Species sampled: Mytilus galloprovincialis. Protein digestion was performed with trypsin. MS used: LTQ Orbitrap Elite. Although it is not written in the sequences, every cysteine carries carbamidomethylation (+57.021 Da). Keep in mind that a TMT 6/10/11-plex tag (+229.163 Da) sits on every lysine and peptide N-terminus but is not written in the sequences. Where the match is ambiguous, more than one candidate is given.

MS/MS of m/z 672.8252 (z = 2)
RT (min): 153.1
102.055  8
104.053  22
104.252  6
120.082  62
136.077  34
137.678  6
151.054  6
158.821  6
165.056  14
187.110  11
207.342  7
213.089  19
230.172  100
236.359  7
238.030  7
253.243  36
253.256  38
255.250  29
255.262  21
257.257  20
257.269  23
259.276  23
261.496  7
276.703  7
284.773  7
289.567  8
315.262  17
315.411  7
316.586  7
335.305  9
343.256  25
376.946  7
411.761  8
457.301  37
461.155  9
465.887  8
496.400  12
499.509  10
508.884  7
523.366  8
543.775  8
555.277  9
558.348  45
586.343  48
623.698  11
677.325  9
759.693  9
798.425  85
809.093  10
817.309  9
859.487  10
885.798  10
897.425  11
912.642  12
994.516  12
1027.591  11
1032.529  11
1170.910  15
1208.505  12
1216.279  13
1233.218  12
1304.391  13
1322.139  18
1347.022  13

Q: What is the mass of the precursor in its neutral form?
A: The neutral mass is 1343.636 Da, from (m/z − 1.00728) × 2.

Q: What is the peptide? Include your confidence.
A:
1. INEPDFSMY 90%

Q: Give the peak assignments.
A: imm(E) 102.055, imm(M) 104.053, imm(F) 120.082, imm(Y) 136.077, intact tag 230.172, a1 315.262, b1 343.256, b2 457.301, a3 558.348, b3 586.343, b5 798.425, b7 1032.529

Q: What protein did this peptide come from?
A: PID domain-containing protein (MGAL_10B082430, A0A8B6CF89), residues 678 to 686.

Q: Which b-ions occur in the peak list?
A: b1, b2, b3, b5 and b7.

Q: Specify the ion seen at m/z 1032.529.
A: Ion: b7. m/z: 1032.529. Corresponds to the first 7 residues (INEPDFS), charge 1+.